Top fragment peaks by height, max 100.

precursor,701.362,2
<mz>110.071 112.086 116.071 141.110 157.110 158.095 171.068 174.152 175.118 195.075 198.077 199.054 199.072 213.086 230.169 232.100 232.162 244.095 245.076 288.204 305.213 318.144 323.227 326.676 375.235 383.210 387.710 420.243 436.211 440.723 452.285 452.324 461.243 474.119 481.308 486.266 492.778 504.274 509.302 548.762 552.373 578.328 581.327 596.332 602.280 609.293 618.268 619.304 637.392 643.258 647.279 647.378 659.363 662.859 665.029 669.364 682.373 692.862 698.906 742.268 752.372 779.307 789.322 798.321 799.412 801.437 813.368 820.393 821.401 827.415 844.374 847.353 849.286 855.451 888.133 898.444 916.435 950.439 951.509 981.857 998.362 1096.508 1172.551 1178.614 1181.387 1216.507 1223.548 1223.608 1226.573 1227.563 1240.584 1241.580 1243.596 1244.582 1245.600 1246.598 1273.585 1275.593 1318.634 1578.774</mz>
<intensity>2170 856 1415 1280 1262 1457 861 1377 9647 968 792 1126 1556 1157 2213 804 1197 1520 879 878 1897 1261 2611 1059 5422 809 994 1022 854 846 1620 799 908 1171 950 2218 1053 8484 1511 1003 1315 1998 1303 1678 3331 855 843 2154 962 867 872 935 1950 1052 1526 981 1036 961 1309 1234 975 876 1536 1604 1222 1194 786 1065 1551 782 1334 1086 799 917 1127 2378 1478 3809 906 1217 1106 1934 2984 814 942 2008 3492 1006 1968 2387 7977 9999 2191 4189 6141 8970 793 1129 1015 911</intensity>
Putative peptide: (+304.21)-FETTDESLR [very strong, 99%]
Theoretical neutral mass: 1400.7108 Da
Share of listed intensity explained: 28%
Bonds covered: 8 of 8
Termini: one end was not made by the enzyme
Stretches of unproven order: none
Explained peaks: 175.118 y1, 288.204 y2, 375.235 y3, 504.274 y4, 619.304 y5, 821.401 y7, 950.439 y8, 452.285 b1, 581.327 b2, 682.373 b3, 898.444 b5, 157.110 y1-H2O, 158.095 y1-NH3, 486.266 y4-H2O, 602.280 y5-NH3, 1096.508 b7-H2O, 692.862 prec-NH3++, 112.086 immonium R-NH3, 305.213 tag ion

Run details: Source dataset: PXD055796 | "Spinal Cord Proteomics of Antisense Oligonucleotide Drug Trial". The sample was sourced from Homo sapiens. Conditions of this sample: run type: fraction series; material: spinal cord tissue; extract: high-pH reversed-phase peptide fraction; fraction: 43. Protease: trypsin. MS2 spectra: HCD, acquired on Orbitrap Astral.